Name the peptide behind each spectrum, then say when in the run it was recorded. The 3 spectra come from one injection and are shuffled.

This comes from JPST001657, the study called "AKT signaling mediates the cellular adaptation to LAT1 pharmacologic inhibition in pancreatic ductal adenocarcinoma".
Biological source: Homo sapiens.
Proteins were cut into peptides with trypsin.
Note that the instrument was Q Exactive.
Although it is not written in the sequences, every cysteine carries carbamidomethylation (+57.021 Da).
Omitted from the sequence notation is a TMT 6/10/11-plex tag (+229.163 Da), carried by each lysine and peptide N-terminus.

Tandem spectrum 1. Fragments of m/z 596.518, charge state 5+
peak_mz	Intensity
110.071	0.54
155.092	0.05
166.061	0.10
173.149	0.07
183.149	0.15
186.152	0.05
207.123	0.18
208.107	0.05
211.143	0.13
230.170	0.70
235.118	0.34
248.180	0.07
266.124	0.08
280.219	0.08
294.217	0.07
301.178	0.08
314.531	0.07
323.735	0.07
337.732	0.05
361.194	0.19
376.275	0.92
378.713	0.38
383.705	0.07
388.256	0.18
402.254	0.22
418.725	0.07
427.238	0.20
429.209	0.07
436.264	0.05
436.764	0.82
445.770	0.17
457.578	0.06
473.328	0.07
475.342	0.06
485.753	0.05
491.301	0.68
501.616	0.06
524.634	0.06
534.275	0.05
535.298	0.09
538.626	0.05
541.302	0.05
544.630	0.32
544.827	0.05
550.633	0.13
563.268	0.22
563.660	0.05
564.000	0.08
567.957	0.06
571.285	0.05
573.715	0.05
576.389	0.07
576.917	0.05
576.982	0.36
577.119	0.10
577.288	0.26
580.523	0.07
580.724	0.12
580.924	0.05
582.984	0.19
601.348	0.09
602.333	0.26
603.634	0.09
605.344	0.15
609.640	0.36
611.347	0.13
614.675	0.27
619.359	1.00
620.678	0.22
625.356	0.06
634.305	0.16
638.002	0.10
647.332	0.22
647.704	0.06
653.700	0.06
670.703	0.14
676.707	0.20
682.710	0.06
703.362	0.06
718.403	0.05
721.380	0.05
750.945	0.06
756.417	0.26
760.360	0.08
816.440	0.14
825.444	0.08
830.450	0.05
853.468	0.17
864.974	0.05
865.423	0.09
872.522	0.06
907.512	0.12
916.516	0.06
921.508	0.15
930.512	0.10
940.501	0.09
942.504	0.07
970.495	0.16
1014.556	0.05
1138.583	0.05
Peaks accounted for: y1 376.275; y2 491.301; y3 619.359; y4 756.417; y4^2 378.713; y5 853.468; y5^2 427.238; y6 940.501; y9^2 625.356; y14^3 638.002; b1^2 294.217; b2^2 337.732; b3^2 402.254; b4 970.495; b4^2 485.753; b5^2 534.275; b7^3 457.578; b10^2 865.423; b10^3 577.288; b11^3 609.640; b12^3 647.332; y3-18 601.348; y3-17 602.333; y3-18^2 301.178; y5-17^2 418.725; b4-98 872.522; b4-98^2 436.764; b10-98^2 816.440; b11-98^2 864.974; b12-98^2 921.508; b14-98^2 1014.556; a4 942.504; prec-98^5 576.917; int(PL-28) 183.149; int(PH-28) 207.123; int(PL) 211.143; int(PH) 235.118; int(HQ) 266.124; int(PFRETE) 760.360; imm H 110.071; intact tag 230.170; prec-98^5 isotope 577.119
Best match: KSES(ph)PFRETEPLVSPHQDK
Assignment confidence: very high, 98%
Competing matches: nothing close
RT: 59.5 min

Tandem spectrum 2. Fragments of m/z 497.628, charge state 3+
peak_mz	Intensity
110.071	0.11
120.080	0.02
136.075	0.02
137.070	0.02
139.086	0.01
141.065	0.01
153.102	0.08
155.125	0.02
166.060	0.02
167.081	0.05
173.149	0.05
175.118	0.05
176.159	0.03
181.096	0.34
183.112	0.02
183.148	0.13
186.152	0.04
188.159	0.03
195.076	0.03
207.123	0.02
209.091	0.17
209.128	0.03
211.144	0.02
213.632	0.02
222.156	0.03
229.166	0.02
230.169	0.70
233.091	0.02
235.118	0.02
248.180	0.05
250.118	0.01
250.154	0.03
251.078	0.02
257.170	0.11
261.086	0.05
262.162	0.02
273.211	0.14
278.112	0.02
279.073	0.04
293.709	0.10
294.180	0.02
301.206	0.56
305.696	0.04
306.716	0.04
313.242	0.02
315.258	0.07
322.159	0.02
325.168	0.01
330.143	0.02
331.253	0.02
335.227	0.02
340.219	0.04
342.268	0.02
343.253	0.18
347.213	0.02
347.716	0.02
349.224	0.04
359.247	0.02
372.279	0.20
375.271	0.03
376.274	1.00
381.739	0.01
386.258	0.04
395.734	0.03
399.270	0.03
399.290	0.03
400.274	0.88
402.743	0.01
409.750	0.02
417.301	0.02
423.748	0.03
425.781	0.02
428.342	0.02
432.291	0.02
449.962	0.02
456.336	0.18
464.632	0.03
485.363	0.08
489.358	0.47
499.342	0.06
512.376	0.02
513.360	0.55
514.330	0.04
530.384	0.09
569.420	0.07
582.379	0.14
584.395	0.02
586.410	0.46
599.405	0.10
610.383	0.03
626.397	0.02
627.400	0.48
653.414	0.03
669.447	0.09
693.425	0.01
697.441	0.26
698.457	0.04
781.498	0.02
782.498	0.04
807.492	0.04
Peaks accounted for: y1 376.274; y2 489.358; y3 586.410; y3^2 293.709; b1 301.206; b2 400.274; b3 513.360; b4 627.400; y1-17 359.247; y4-98 669.447; y4-98^2 335.227; b6-98 807.492; a1 273.211; a2 372.279; a3 485.363; a4 599.405; int(PI-28) 183.148; int(PI) 211.144; int(PT(ph)-28) 251.078; int(PT(ph)) 279.073; intact tag 230.169
Best match: AVLNPT(ph)PIK
Assignment confidence: very high, 99%
Competing matches: nothing close
RT: 64.0 min

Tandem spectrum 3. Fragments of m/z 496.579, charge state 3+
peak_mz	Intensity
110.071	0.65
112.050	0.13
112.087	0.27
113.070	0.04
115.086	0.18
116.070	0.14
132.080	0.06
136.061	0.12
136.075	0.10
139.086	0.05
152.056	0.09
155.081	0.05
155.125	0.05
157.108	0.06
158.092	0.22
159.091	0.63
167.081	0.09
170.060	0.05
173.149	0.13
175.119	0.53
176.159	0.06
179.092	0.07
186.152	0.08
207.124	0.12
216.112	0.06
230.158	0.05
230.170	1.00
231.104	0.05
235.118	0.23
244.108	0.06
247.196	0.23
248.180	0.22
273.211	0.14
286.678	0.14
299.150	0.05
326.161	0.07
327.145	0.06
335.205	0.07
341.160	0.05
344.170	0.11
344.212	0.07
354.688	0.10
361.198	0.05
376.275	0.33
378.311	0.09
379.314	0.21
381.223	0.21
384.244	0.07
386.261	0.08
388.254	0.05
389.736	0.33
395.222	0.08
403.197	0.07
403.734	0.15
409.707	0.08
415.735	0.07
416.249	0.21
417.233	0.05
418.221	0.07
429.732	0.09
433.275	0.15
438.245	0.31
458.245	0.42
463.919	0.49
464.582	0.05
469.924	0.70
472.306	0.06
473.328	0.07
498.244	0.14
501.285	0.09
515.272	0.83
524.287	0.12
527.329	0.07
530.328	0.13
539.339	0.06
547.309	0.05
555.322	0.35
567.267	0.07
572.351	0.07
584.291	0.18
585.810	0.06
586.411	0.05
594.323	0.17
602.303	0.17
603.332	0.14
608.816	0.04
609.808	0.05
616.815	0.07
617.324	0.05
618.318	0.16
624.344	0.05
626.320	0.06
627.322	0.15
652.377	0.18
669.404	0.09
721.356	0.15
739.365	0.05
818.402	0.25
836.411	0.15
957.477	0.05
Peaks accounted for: y1 175.119; y2 361.198; y3 418.221; y4 515.272; b1 416.249; b2 572.351; b2^2 286.678; b3 669.404; b3^2 335.205; b4^2 403.734; y1-18 157.108; y1-17 158.092; y2-17 344.170; y4-17 498.244; y5-98 584.291; y6-98 721.356; y7-98 818.402; y7-98^2 409.707; b2-17 555.322; b3-17 652.377; b4-17^2 395.222; b5-98^2 438.245; a1 388.254; prec-98^3 463.919; int(PGW) 341.160; imm H 110.071; imm R-17 112.087; imm W 159.091; intact tag 230.170
Best match: WRPHS(ph)PGWR
Assignment confidence: very high, 99%
Competing matches: nothing close
RT: 51.3 min